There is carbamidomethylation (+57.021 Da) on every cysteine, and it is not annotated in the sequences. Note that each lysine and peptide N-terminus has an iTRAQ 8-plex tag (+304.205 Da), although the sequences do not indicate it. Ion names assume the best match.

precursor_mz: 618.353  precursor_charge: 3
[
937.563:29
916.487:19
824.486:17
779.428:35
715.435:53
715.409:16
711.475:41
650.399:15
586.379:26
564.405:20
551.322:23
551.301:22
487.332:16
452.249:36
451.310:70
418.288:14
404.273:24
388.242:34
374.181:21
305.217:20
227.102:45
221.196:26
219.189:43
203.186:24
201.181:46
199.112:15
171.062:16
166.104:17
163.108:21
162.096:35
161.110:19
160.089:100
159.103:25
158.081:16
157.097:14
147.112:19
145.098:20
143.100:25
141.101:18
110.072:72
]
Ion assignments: {"y1+": 451.31, "y2+": 564.41, "y3+": 711.48, "y5+": 937.56, "b1+": 452.25, "b2+": 551.32, "b4+": 779.43, "b5+": 916.49, "b4-CH4SO+": 715.44, "H immonium": 110.07}
Ranked matches:
#1 M(+15.99)VVEHPEFLK | 99%
Calculated monoisotopic mass: 1852.0378 Da
Backbone bonds with an ion: 7 of 9
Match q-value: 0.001
Observed mass: 1852.037 Da

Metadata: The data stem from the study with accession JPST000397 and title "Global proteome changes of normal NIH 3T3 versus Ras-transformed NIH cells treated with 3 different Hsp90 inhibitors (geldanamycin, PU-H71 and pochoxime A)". Sample: Mus musculus. Experimental condition: material: cultured fibroblast cells; time: 24 h treatment; medium: DMEM with 10% fetal bovine serum; mixed in run: normal NIH-3T3 and Ras-transformed NIH-3T3 cells treated with vehicle (DMSO), geldanamycin, PU-H71 or pochoxime A. The digest was prepared with trypsin. Instrument for these spectra: TripleTOF 5600.